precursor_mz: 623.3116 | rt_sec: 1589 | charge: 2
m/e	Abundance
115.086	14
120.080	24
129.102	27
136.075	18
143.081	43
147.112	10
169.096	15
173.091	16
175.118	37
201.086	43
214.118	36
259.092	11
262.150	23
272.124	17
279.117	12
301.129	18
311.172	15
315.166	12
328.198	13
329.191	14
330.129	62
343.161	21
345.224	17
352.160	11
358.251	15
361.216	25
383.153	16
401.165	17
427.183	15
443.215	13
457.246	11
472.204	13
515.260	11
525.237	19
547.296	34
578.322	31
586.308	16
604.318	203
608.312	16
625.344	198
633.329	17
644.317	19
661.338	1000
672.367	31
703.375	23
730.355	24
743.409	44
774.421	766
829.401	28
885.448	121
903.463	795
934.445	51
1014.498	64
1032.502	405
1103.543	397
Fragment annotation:
m/z 175.12: y1
m/z 262.15: y2
m/z 361.22: y3
m/z 547.30: y4
m/z 604.32: y5
m/z 661.34: y6
m/z 774.42: y7
m/z 903.46: y8
m/z 1032.50: y9
m/z 1103.54: y10
m/z 143.08: b2
m/z 214.12: b3
m/z 343.16: b4
m/z 472.20: b5
m/z 586.31: y5-H2O
m/z 644.32: y6-NH3
m/z 885.45: y8-H2O
m/z 1014.50: y9-H2O
m/z 115.09: a2
m/z 315.17: a4
m/z 173.09: internal AE-CO
m/z 201.09: internal AE
m/z 259.09: internal EE
m/z 272.12: internal AAE
m/z 301.13: internal GGW
m/z 330.13: internal AEE
m/z 401.17: internal AAEE
m/z 443.22: internal AEEL
Best match: AAAEELGGWVSR
Probability: 99%
Alternative assignments: none
Calculated monoisotopic mass: 1244.6149 Da; Precursor mass error: -5.1 ppm; Intensity explained: 85%; From protein: Uncharacterized protein (PPAR00522_LOCUS11504, A0A7S0V208); Location: 138-149; Precursor neutral mass: 1244.609 Da

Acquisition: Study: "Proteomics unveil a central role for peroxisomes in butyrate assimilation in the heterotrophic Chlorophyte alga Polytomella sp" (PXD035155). The biological material was derived from Polytomella sp. SAG 198.80. Sample details: strain: SAG 198.80; material: cells; medium: HBP medium with butyrate (1 gC/L); time: exponential growth phase. Digestion was done with trypsin. Instrument used: Q Exactive HF.